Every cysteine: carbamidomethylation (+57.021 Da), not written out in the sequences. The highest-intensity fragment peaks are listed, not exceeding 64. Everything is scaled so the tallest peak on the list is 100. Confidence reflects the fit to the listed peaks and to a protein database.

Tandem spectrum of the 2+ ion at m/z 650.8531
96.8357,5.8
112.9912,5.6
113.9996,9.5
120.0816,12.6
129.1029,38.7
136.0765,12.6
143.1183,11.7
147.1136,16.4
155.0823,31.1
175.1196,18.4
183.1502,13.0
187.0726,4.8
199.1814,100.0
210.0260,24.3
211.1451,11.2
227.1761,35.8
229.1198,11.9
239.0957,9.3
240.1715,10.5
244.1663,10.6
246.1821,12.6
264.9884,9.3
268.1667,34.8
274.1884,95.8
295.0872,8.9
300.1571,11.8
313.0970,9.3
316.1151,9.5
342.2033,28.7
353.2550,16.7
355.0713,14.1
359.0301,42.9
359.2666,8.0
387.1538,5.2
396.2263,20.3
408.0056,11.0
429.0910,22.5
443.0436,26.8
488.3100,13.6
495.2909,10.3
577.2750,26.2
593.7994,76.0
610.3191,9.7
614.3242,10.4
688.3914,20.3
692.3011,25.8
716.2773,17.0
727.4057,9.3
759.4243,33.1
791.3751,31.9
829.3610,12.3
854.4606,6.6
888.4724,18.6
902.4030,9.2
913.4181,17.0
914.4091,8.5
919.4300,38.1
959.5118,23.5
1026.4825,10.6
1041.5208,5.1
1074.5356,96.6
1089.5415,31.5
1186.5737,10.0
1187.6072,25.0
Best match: ILDAEAAEEIVK
Match confidence: 0.99
Mods: none
Chemical formula: C57H97N13O21
Calculated mass: 1299.6922 Da
Mass error: -0.4 ppm
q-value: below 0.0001
Order not shown by the fragments: A7-E8
Annotated peaks: [(147.11, "y1"), (246.18, "y2"), (359.27, "y3"), (488.31, "y4"), (688.39, "y6"), (759.42, "y7"), (888.47, "y8"), (959.51, "y9"), (1074.54, "y10"), (227.18, "b2"), (342.20, "b3"), (129.10, "y1-H2O"), (199.18, "a2"), (300.16, "int. LDA"), (316.12, "int. DAE"), (387.15, "int. DAEA")]
Likely interfering peptide: IPGIQVDGMDVR [z=2] - y1 175.12, b2 211.15, b3 268.17, y2 274.19, y5 577.28, y6 692.30, y7 791.38, y8 919.43, y10 1089.54

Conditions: The peptides come from proteins digested with trypsin. Note that the instrument was Q Exactive.